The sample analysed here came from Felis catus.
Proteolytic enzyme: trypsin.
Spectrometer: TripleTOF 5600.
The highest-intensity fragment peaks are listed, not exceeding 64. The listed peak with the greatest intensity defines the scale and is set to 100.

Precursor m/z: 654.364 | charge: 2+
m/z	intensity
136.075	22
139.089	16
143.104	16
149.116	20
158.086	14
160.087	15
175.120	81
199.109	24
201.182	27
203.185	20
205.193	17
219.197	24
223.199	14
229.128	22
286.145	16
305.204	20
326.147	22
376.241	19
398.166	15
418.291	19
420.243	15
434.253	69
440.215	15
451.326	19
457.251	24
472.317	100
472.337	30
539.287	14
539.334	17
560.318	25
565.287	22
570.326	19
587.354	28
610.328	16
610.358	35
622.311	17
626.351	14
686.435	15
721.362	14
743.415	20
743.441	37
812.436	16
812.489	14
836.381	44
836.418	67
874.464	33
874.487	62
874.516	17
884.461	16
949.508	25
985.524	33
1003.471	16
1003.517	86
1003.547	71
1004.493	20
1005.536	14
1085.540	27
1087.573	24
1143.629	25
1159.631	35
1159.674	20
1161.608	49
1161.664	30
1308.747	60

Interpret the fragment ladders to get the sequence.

Precursor m/z 654.364, charge 2+, neutral mass 1306.713 Da.

Stepping through the y ions from the C-terminus, beginning from water plus a proton (19.018):
y1 175.120: +156.102 = R
y? 472.317: +297.197 = unidentified residues
y? 587.354: +115.037 = D
y? 743.441: +156.087 = a gap, perhaps R, or G + V
y? 874.487: +131.046 = M
Mass difference, last y ion to MH+: 433.23 = E with the terminal +304.21

Beginning at a proton (1.007), read the b ions from the N-terminus:
b1 434.253: +433.246 = E with the terminal +304.21
b2 565.287: +131.034 = M
b3 622.311: +57.024 = G
b5 836.418: +214.107 = a gap, perhaps D + V
b6 949.508: +113.090 = L/I
Whole peptide (MH+, less water) minus the last b ion: 340.20 = unidentified residues

Given the precursor mass, the b ion at 622.311 and the y ion at 587.354 break bonds that are 99.06 apart: V
Given the precursor mass, the b ion at 949.508 and the y ion at 175.120 break bonds that are 184.10 apart: a gap, perhaps P + S

Combined: [+304.2054]-EMGVDL<184.10>R. These steps give only the mass of each gap. Mass does not tell L from I, so L stands for either.

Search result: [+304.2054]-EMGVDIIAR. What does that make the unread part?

IA weighs 184.121, for the gap of 184.10.
Peptide mass: 1306.722 Da (calculated).

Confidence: 99%
Assigned peaks:
y1: 175.120
y4: 472.317
y5: 587.354
y7: 743.441
y8: 874.487
b1: 434.253
b2: 565.287
b3: 622.311
b5: 836.418
b6: 949.508
y2-17: 229.128
y5-17: 570.326